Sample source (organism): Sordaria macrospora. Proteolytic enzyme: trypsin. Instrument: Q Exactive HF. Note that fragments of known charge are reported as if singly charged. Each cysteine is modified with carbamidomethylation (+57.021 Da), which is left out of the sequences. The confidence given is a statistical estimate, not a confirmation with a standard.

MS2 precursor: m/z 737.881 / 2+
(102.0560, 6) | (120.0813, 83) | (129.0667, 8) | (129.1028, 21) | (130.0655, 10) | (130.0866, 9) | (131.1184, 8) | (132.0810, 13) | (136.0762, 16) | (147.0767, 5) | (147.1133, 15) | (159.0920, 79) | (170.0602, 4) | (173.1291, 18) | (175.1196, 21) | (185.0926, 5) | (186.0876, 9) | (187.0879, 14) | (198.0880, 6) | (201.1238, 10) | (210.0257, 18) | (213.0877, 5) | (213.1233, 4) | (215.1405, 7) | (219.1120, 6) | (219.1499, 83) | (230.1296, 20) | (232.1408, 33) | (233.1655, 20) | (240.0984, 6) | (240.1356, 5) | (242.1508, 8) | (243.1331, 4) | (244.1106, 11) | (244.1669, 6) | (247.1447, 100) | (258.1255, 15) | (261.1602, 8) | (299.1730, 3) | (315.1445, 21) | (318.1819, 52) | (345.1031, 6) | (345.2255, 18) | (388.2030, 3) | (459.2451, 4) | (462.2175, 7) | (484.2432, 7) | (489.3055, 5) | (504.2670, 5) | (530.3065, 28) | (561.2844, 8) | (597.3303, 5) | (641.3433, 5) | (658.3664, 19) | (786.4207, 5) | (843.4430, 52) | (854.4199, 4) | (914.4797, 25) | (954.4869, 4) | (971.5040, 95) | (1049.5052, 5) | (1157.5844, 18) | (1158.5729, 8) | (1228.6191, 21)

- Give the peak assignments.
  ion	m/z
immonium F	120.0813
int(GA)	129.0667
immonium W	159.0920
y1	175.1196
int(GQ)	186.0876
int(FA)	219.1120
a2	219.1499
int(AW-CO)	230.1296
y2	232.1408
int(QL)	242.1508
int(WG)	244.1106
b2	247.1447
int(AW)	258.1255
int(GQL)	299.1730
int(AWG)	315.1445
b3	318.1819
y3	345.2255
int(FAWG)	462.2175
b4	504.2670
y5	530.3065
b5	561.2844
y6-NH3	641.3433
y6	658.3664
y7	786.4207
y8	843.4430
y9	914.4797
y10	971.5040
y11	1157.5844
y12	1228.6191

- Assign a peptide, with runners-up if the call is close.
  VFAWGAGQQGQLGR [99%]

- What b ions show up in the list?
  b2, b3, b4 and b5.

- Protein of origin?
  RCC1-like domain-containing protein (SMACR_00722, A0A8S9A1E7), residues 387 to 400.

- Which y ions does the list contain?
  y1, y2, y3, y5, y6, y7, y8, y9, y10, y11 and y12.